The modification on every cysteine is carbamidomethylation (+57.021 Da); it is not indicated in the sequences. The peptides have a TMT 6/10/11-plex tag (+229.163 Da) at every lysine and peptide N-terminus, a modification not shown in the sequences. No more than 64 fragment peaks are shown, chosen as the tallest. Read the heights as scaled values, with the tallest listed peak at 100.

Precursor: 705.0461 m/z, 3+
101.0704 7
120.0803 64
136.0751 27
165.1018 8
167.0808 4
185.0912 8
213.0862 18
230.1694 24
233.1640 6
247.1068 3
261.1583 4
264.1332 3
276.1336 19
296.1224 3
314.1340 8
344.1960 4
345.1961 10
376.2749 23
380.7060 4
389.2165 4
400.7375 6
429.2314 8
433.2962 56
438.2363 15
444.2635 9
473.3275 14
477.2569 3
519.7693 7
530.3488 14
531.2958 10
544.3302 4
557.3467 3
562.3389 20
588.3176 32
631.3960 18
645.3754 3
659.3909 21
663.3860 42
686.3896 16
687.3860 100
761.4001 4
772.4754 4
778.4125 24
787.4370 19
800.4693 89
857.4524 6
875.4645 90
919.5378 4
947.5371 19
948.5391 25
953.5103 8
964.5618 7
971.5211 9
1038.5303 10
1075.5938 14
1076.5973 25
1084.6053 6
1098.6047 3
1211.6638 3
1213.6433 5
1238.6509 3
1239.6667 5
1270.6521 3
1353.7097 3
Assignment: DVSGVLFQYPDTEGK [99%]
Modifications: only the fixed ones
Elemental formula: C90[13C]8H151N19[15N]2O30
Explained intensity: 79%
Bond coverage: 14 of 14
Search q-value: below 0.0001
Explained peaks:
101.07,immonium Q
120.08,immonium F
136.08,immonium Y
185.09,internal PD-CO
213.09,internal PD
230.17,intact tag
233.16,internal LF-CO
261.16,internal LF
276.13,internal FQ
296.12,internal PDT-H2O
314.13,internal PDT
345.20,b1
376.27,y1
380.71,y5-H2O++
389.22,internal LFQ
429.23,y6-H2O++
433.30,y2
438.24,y6++
444.26,b2
519.77,y7++
531.30,b3
544.33,y3-H2O
562.34,y3
588.32,b4
645.38,y4-H2O
659.39,a5
663.39,y4
687.39,b5
772.48,a6
778.41,y5
800.47,b6
857.45,y6-H2O
875.46,y6
919.54,a7
947.54,b7
1038.53,y7
1075.59,b8
1238.65,b9

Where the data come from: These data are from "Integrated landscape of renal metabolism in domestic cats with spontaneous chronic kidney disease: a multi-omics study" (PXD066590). The sample was sourced from Felis catus. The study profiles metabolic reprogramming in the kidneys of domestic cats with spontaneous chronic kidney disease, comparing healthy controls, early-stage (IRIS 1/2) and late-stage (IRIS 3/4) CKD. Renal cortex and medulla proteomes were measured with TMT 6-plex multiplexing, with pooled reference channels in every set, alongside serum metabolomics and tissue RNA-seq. Experimental condition: material: kidney cortex. The proteins had been digested by trypsin. The data come from Orbitrap Fusion Lumos.